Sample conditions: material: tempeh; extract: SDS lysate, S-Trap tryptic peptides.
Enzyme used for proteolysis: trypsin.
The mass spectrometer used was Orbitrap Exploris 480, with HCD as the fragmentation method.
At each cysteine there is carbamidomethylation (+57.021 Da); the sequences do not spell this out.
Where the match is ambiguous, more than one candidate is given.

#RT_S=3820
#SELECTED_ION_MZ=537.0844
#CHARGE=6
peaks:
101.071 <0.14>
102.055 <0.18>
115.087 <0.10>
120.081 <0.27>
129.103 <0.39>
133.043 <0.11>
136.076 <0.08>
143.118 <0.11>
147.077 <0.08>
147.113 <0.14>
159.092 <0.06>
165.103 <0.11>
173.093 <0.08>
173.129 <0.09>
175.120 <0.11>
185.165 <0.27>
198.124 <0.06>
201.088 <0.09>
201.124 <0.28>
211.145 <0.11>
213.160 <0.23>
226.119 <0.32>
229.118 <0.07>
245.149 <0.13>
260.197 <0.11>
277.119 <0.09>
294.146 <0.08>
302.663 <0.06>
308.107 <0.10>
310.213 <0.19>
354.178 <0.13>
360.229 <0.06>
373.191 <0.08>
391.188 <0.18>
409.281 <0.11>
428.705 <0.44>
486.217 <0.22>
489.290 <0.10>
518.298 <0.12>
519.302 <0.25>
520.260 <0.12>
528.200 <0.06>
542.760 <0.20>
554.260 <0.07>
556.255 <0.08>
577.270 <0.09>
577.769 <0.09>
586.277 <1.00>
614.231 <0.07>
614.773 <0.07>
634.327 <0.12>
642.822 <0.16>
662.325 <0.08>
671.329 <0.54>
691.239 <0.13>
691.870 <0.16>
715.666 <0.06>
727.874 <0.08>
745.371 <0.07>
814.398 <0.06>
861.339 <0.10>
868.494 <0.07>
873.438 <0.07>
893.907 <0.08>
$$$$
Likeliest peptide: LVFCPQQAEDDKCGDIGISIDHDDGTRR (confidence 0.99)
Error: +2.0 ppm | Bond coverage: 17 of 27 | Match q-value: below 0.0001
Interpreted peaks: 101.071 immonium Q, 102.055 immonium E, 120.081 immonium F, 133.043 immonium C(cam), 173.093 internal AE-CO, 173.129 internal IS-CO, 175.120 y1, 185.165 a2, 198.124 internal PQ-CO, 201.088 internal AE, 201.124 internal IS, 213.160 b2, 226.119 internal PQ, 229.118 internal DI, 245.149 y4^2, 294.146 y5-NH3^2, 302.663 y5^2, 308.107 internal FC, 354.178 internal PQQ, 360.229 b3, 391.188 y10^3, 428.705 y7^2, 486.217 y8^2, 489.290 y4, 520.260 b4, 542.760 y9^2, 554.260 internal PQQAE, 577.270 y10-H2O^2, 577.769 y10-NH3^2, 586.277 y10^2, 642.822 y11^2, 662.325 y12-H2O^2, 671.329 y12^2, 715.666 y19^3, 727.874 y13^2, 745.371 b6, 873.438 b7, 893.907 y16^2